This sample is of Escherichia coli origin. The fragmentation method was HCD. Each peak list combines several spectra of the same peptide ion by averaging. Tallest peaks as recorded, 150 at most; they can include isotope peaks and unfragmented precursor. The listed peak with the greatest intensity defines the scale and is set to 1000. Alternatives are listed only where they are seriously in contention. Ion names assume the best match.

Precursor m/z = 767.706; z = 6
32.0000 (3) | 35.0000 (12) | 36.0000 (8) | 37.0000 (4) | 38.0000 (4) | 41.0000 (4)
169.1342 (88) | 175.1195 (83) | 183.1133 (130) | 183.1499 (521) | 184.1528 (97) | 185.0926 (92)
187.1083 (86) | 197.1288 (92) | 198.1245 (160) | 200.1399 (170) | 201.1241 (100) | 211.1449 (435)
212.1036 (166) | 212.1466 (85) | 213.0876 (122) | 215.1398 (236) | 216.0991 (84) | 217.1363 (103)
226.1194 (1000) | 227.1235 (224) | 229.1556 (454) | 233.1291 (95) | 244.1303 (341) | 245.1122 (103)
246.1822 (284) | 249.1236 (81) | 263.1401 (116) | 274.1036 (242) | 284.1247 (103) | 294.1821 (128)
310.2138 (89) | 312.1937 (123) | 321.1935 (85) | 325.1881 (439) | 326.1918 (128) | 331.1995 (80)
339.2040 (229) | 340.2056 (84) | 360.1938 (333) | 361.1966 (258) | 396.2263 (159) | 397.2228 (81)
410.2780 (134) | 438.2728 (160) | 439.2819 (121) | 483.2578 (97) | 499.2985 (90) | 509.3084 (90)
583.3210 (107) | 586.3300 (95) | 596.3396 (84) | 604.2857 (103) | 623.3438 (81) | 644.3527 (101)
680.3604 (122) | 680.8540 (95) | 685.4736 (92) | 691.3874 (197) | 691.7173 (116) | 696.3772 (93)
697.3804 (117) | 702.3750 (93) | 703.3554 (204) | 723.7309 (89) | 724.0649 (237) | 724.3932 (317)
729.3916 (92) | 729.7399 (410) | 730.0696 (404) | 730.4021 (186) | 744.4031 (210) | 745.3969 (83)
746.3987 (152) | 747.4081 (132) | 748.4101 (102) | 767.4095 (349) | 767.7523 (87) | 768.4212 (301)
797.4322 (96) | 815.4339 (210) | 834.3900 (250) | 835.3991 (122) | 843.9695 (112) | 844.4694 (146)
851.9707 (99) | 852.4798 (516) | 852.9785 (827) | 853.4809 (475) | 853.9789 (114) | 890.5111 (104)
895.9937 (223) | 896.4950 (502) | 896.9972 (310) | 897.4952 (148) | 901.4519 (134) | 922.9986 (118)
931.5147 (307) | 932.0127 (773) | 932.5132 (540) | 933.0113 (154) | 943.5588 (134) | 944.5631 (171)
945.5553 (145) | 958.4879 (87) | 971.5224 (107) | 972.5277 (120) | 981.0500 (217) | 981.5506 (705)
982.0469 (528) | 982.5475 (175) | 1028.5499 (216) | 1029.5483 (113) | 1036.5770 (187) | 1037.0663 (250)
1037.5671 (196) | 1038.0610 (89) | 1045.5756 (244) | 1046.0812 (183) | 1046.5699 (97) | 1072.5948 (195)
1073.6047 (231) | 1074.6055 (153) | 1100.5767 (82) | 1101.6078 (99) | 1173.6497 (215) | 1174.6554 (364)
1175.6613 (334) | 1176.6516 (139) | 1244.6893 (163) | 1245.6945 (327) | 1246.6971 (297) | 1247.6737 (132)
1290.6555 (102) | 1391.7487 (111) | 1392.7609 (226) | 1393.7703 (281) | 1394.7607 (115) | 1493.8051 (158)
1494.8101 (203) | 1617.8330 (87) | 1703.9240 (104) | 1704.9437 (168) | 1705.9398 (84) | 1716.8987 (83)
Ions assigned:
y1+	175.1195
y5+	499.2985
y6+	586.3300
y8+	744.4031
y9+	815.4339
y11+	971.5224
y12+	1028.5499
b5+	604.2857
b6+	703.3554
b7+	834.3900
y9-H2O+	797.4322
y10-H2O+	896.4950
y8+ iso1	745.3969
b7+ iso1	835.3991
y10-H2O+ iso1	897.4952
y11+ iso1	972.5277
y12+ iso1	1029.5483
Peptide call: QRGDFVMFEGAQGTLLDIDHGTYPYVTSSNTTAGGVATGSGLGPR
Probability correct: 60%